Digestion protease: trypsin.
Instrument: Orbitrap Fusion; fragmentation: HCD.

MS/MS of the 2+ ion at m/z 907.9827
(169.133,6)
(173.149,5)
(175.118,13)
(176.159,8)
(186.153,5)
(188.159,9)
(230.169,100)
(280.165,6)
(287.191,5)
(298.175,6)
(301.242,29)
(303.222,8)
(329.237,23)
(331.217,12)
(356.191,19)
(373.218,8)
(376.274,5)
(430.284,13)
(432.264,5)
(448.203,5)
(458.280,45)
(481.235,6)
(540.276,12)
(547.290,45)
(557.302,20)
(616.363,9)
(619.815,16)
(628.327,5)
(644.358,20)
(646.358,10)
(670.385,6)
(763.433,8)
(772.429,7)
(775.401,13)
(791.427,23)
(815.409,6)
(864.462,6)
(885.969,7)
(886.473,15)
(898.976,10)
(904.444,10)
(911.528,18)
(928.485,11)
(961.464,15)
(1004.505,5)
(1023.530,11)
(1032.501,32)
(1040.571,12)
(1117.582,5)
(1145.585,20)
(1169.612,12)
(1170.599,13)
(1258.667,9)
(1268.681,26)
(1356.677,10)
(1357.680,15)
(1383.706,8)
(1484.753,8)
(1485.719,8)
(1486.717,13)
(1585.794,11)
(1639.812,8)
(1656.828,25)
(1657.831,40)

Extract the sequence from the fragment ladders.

Precursor m/z 907.9827 at 2+ works out to 1813.951 Da neutral mass.

y series, read from the C-terminus, beginning at water plus a proton (19.018):
y1 175.118: +156.100 = R
y3 373.218: +198.100 = a mass that would fit P + T
y5 557.302: +184.084 = a mass that would fit P + S
y6 670.385: +113.083 = L/I
y 911.528: +241.143 = a mass that would fit L/I + Q
y 1040.571: +129.043 = E
y 1169.612: +129.041 = E
y 1268.681: +99.069 = V
y 1383.706: +115.025 = D
y 1484.753: +101.047 = T
Last y ion to whole peptide (MH+): 330.21 = T with the terminal +229.16

Beginning at a proton (1.007), read the b ions from the N-terminus:
b1 331.217: +330.210 = T with the terminal +229.16
b2 432.264: +101.047 = T
b3 547.290: +115.026 = D
b4 646.358: +99.068 = V
b5 775.401: +129.043 = E
b6 904.444: +129.043 = E
b7 961.464: +57.020 = G
b8 1032.501: +71.037 = A
b9 1145.585: +113.084 = L/I
b10 1258.667: +113.082 = L/I

These singly charged ions give only part of the sequence: (+229.16)-TTDVEEGALL<gap 184.084><gap 198.100>R. I and L are not distinguished.

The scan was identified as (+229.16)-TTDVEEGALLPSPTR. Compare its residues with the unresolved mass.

Gap 184.084 -> PS (184.085)
Gap 198.100 -> PT (198.100)
Peptide mass: 1813.962 Da (calculated).

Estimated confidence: confident
Interpreted peaks:
ion	m/z
y1	175.118
y3	373.218
y5	557.302
y6	670.385
y9	911.528
y10	1040.571
y11	1169.612
y12	1268.681
y13	1383.706
y14	1484.753
b1	331.217
b2	432.264
b3	547.290
b4	646.358
b5	775.401
b6	904.444
b7	961.464
b8	1032.501
b9	1145.585
b10	1258.667
y3-17	356.191
y5-17	540.276
a1	303.222
a8	1004.505
precursor-18^2	898.976
int LPS-18	280.165
int LPS	298.175
cleaved tag	230.169